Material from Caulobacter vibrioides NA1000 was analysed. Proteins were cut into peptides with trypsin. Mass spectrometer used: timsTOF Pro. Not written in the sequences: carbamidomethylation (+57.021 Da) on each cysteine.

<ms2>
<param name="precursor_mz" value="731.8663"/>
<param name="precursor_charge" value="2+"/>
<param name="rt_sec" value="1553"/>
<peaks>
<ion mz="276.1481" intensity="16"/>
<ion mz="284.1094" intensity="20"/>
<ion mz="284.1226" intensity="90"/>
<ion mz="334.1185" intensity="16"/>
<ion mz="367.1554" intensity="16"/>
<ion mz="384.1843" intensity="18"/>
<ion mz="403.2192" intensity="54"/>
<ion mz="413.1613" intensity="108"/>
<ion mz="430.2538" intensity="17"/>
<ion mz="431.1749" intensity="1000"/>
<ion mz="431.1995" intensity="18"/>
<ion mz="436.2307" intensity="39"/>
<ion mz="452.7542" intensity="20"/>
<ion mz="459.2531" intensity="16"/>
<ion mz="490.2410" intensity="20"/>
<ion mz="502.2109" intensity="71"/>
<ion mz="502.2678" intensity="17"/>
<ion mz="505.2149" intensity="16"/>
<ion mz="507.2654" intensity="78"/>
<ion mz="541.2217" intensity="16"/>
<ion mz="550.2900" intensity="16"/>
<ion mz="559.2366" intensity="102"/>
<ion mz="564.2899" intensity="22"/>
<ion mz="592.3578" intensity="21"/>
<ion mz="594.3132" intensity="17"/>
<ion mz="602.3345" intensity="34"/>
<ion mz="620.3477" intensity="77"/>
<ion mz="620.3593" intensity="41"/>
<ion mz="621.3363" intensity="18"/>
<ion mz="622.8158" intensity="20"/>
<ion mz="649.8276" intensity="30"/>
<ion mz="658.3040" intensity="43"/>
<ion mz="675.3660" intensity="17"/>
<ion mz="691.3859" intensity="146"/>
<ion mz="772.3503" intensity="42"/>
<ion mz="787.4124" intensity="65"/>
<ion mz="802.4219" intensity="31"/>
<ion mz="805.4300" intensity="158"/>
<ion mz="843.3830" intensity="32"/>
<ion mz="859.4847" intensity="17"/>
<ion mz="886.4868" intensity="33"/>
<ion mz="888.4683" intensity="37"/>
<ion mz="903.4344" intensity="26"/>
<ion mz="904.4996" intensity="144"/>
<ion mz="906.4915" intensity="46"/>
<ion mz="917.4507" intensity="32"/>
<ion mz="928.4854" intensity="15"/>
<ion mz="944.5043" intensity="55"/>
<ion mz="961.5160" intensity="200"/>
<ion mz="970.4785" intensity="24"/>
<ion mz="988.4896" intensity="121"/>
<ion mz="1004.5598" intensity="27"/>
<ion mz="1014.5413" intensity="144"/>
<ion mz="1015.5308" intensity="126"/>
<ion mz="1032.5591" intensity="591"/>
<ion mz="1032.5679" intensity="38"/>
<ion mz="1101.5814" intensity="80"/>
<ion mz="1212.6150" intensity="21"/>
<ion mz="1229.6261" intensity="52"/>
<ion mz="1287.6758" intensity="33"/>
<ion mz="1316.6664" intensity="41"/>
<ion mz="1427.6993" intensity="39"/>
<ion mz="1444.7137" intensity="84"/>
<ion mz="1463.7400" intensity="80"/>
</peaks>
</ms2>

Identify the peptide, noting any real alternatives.
QVHAALANVGAPDAE - almost certain, 99%

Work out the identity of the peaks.
- 334.1185: y(3)
- 431.1749: y(4)
- 502.2109: y(5)
- 559.2366: y(6)
- 658.3040: y(7)
- 772.3503: y(8)
- 843.3830: y(9)
- 436.2307: b(4)
- 507.2654: b(5)
- 620.3477: b(6)
- 691.3859: b(7)
- 805.4300: b(8)
- 403.2192: b(8)++
- 904.4996: b(9)
- 452.7542: b(9)++
- 961.5160: b(10)
- 1032.5591: b(11)
- 622.8158: b(13)++
- 413.1613: y(4)-H2O
- 541.2217: y(6)-H2O
- 1316.6664: y(14)-H2O
- 490.2410: b(5)-NH3
- 602.3345: b(6)-H2O
- 787.4124: b(8)-H2O
- 886.4868: b(9)-H2O
- 944.5043: b(10)-NH3
- 1014.5413: b(11)-H2O
- 1015.5308: b(11)-NH3
- 649.8276: b(14)-NH3++
- 592.3578: a(6)
- 1004.5598: a(11)
- 284.1226: APD internal

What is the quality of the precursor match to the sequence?
m/z calculated: 731.8679. Resulting error: -2.2 ppm.

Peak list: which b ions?
b4, b5, b6, b7, b8, b9, b10, b11 and b13.